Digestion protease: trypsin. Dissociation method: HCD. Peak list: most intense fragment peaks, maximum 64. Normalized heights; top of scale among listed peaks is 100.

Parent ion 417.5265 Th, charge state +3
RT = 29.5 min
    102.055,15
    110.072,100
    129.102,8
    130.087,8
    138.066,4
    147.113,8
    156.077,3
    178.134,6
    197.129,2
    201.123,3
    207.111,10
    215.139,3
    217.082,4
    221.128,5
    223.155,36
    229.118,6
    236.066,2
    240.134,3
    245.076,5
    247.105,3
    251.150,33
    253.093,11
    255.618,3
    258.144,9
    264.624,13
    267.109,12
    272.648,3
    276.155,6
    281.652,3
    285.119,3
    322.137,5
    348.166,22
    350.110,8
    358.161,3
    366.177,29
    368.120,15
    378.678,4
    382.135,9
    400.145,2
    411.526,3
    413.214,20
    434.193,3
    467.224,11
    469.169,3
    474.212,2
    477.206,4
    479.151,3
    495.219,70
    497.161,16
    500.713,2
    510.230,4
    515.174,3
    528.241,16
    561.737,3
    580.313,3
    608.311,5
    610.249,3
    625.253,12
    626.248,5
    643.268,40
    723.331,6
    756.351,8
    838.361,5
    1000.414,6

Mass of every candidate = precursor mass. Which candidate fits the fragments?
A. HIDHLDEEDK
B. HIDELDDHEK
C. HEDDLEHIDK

Final answer: B, HIDELDDHEK.

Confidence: 0.99
Ions assigned:
mz,ion
147.113,y1
276.155,y2
413.214,y3
207.111,y3++
528.241,y4
264.624,y4++
643.268,y5
322.137,y5++
756.351,y6
378.678,y6++
1000.414,y8
500.713,y8++
251.150,b2
366.177,b3
495.219,b4
723.331,b6
838.361,b7
129.102,y1-H2O
130.087,y1-NH3
258.144,y2-H2O
510.230,y4-H2O
255.618,y4-H2O++
625.253,y5-H2O
434.193,y7-H2O++
348.166,b3-H2O
477.206,b4-H2O
223.155,a2
467.224,a4
411.526,prec-H2O+++
201.123,internal-ID-CO
217.082,internal-DE-CO
229.118,internal-ID
245.076,internal-DE
253.093,internal-DH
267.109,internal-HE
358.161,internal-IDE
368.120,internal-DDH
382.135,internal-DHE
497.161,internal-DDHE
102.055,immonium E
110.072,immonium H